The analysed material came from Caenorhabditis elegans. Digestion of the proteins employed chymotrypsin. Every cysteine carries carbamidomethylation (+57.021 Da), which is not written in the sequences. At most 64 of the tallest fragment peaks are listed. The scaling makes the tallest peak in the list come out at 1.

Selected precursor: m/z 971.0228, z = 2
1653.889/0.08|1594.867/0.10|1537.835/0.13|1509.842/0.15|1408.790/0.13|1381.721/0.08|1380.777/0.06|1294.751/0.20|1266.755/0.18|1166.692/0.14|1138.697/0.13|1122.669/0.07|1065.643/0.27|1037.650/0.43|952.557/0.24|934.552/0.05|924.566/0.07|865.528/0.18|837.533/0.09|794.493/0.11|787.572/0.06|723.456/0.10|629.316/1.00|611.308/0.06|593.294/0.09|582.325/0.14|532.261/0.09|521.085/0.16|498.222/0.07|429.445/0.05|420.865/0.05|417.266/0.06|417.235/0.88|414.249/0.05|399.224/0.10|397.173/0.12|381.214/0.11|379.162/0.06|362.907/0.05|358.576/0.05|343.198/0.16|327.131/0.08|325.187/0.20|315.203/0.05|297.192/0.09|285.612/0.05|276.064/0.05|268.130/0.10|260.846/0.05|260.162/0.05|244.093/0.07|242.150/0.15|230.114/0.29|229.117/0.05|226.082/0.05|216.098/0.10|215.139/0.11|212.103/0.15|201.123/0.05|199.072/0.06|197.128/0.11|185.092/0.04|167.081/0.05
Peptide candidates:
- GVTRPVIAASITQNEGSQL (prob. 0.99)
PTMs: none; Mass error: -0.9 ppm; Intensity explained: 45%; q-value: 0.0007; Protein match: Small nuclear ribonucleoprotein associated homolog 13 (snu-13, Q21568); Location: 94-112; Protein's organism: Caenorhabditis elegans; Measured neutral mass: 1940.031 Da
Assignments: {"a11": 1037.65, "internal-AAS": 230.11, "b11": 1065.64, "b10": 952.56, "internal-ITQ-H2O": 325.19, "b13": 1294.75, "a13": 1266.76, "b9": 865.53, "internal-ITQ": 343.20, "y2-H2O": 242.15, "internal-AAS-H2O": 212.10, "a15": 1509.84, "b12": 1166.69, "a12": 1138.70, "b14": 1408.79, "b15": 1537.84, "b8": 794.49, "b7": 723.46, "b16": 1594.87, "a9": 837.53, "a10": 924.57, "b10-H2O": 934.55, "b4": 414.25, "y2": 260.16}